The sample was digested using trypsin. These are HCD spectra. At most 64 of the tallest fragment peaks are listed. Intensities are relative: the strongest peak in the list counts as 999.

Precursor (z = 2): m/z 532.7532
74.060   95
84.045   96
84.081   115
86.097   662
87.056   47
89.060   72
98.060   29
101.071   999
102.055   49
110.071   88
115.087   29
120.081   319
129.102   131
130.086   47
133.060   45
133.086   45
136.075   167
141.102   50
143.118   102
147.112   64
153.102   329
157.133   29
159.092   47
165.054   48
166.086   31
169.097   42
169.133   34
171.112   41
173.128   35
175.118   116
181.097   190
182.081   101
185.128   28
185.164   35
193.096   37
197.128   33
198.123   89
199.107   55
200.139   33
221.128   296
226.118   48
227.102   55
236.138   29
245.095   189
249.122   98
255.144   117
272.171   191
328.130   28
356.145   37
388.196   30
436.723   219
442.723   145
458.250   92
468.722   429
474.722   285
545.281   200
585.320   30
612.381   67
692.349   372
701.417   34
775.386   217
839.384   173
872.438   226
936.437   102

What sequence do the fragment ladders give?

At charge 2+, a precursor m/z of 532.7532 gives a neutral mass of 1063.492 Da.

The y-ion series, read from the C-terminus, with a start of 19.018 (water plus a proton):
y1 175.118: +156.100 = R
y2 272.171: +97.053 = P
y3 458.250: +186.079 = W
y4 545.281: +87.031 = S
y5 692.349: +147.068 = F
y6 839.384: +147.035 = M(+15.99)
y7 936.437: +97.053 = P
Last y ion to MH+: 128.06 = A with the terminal +57.02

The matched peptide is [+57.0215]-APM[+15.9949]FSWPR, calculated mass 1063.491 Da.

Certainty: 85%
Ion assignments: 101.071 a(1) | 120.081 F immonium | 159.092 W immonium | 175.118 y(1) | 198.123 a(2) | 226.118 b(2) | 255.144 y(2)-NH3 | 272.171 y(2) | 436.723 y(7)-CH4SO^2 | 458.250 y(3) | 468.722 y(7)^2 | 545.281 y(4) | 692.349 y(5) | 775.386 y(6)-CH4SO | 839.384 y(6) | 872.438 y(7)-CH4SO | 936.437 y(7)